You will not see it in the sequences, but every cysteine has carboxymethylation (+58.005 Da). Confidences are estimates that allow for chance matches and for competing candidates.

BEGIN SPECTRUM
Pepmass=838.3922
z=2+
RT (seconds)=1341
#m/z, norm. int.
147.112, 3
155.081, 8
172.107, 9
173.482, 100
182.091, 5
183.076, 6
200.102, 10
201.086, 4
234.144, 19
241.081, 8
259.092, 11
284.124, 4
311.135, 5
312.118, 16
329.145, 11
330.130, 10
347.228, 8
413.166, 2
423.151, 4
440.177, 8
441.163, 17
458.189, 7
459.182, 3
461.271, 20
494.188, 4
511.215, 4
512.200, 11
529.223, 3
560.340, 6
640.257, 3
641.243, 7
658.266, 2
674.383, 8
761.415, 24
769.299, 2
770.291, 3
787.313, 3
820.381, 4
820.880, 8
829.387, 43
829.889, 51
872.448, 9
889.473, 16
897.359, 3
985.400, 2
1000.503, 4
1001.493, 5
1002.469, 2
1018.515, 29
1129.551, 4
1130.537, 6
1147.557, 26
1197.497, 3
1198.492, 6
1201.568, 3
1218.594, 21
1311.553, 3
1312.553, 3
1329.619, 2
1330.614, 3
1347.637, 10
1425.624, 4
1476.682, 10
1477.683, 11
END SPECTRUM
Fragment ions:
147.11,y1
234.14,y2
347.23,y3
461.27,y4
560.34,y5
674.38,y6
761.42,y7
889.47,y8
1018.52,y9
1147.56,y10
1218.59,y11
1347.64,y12
1476.68,y13
200.10,b2
329.15,b3
458.19,b4
529.22,b5
658.27,b6
787.31,b7
872.45,y8-NH3
1000.50,y9-H2O
1001.49,y9-NH3
1129.55,y10-H2O
1130.54,y10-NH3
1201.57,y11-NH3
1329.62,y12-H2O
1330.61,y12-NH3
182.09,b2-H2O
183.08,b2-NH3
311.14,b3-H2O
312.12,b3-NH3
440.18,b4-H2O
441.16,b4-NH3
511.22,b5-H2O
512.20,b5-NH3
640.26,b6-H2O
641.24,b6-NH3
769.30,b7-H2O
897.36,b8-H2O
1197.50,b11-H2O
1198.49,b11-NH3
1311.55,b12-H2O
172.11,a2
829.39,parent-H2O 2+
201.09,int AE
241.08,int EE-H2O
259.09,int EE
330.13,int AEE
459.18,int EQSN
829.89,parent-H2O 2+ 13C
1312.55,b12-H2O 13C
1477.68,y13 13C
Likeliest peptide: QAEEAEEQSNVNLSK - very high
Elemental formula: C67H110N20O30
Mass error: +0.1 ppm
Bonds covered: 13 of 14
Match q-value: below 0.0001
Precursor neutral mass: 1674.770 Da
Order not shown by the fragments: Q1-A2

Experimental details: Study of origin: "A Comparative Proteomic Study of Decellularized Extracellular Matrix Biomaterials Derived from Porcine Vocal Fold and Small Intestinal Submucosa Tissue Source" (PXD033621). Species sampled: Sus scrofa. Conditions of this sample: material: vocal fold; treatment: native (not decellularized). Proteolysis: trypsin. MS used: Orbitrap Fusion.